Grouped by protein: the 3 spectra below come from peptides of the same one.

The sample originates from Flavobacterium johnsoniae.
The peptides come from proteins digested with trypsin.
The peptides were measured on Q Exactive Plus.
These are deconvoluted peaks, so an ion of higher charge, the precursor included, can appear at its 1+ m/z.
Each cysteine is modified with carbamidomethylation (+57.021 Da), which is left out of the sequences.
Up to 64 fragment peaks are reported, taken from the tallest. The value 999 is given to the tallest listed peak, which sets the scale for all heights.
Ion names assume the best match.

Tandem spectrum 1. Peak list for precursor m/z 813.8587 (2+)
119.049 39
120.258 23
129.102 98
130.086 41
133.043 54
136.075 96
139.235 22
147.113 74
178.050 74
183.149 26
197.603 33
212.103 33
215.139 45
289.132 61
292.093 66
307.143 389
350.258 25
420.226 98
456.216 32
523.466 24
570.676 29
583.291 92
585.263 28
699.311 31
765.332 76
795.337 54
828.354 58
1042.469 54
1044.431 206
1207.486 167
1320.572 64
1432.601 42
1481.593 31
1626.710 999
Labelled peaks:
147.113  y(1)
307.143  y(2)
420.226  y(3)
583.291  y(4)
1432.601  y(11)
765.332  y(12)++
456.216  b(4)
585.263  b(5)
699.311  b(6)
828.354  b(7)
1044.431  b(9)
1207.486  b(10)
1320.572  b(11)
129.102  y(1)-H2O
130.086  y(1)-NH3
289.132  y(2)-H2O
1626.710  parent
212.103  PN internal
133.043  imm C(cam)
136.075  imm Y
Call: PPNFENESEYLCK
ID confidence: firm

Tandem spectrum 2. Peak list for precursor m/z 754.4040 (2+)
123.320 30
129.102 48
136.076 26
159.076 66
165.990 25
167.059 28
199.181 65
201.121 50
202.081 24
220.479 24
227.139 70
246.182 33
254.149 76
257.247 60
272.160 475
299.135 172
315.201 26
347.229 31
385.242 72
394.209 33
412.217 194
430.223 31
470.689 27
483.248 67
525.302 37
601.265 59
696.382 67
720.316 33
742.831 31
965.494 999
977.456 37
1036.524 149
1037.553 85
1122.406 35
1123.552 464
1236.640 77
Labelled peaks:
246.182  y(2)
347.229  y(3)
696.382  y(6)
965.494  y(9)
483.248  y(9)++
1036.524  y(10)
1123.552  y(11)
1236.640  y(12)
159.076  b(2)
272.160  b(3)
385.242  b(4)
129.102  y(1)-H2O
254.149  b(3)-H2O
525.302  b(6)-H2O
201.121  IS internal
136.076  imm Y
Call: SAIISAPGDYSVTVK
ID confidence: firm

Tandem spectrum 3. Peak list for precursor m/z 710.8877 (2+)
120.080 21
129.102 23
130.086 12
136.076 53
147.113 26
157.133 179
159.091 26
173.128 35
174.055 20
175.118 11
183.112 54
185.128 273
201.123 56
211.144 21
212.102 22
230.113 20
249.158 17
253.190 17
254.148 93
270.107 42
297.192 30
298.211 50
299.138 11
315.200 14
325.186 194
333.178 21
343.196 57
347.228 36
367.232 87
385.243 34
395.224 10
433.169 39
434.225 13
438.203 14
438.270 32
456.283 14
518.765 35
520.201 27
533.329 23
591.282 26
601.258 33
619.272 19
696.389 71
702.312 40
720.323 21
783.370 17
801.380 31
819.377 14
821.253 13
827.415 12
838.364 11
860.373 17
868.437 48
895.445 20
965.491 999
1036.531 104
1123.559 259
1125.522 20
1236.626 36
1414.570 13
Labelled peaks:
147.113  y(1)
347.228  y(3)
533.329  y(5)
696.389  y(6)
868.437  y(8)
965.491  y(9)
1036.531  y(10)
518.765  y(10)++
1123.559  y(11)
185.128  b(2)
298.211  b(3)
385.243  b(4)
456.283  b(5)
129.102  y(1)-H2O
130.086  y(1)-NH3
367.232  b(4)-H2O
438.270  b(5)-H2O
157.133  a(2)
173.128  IS-CO internal
183.112  IS-H2O internal
201.123  IS internal
270.107  PGD internal
433.169  PGDY internal
520.201  PGDYS internal
619.272  PGDYSV internal
136.076  imm Y
Call: AIISAPGDYSVTVK
ID confidence: firm

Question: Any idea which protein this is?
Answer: T9SS type B sorting domain-containing protein (Fjoh_4934, A5FA40).

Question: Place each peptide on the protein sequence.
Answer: PPNFENESEYLCK (549-561), SAIISAPGDYSVTVK (586-600), AIISAPGDYSVTVK (587-600).

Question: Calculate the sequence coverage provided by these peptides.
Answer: The peptides cover 28 of the 774 residues, i.e. 4%.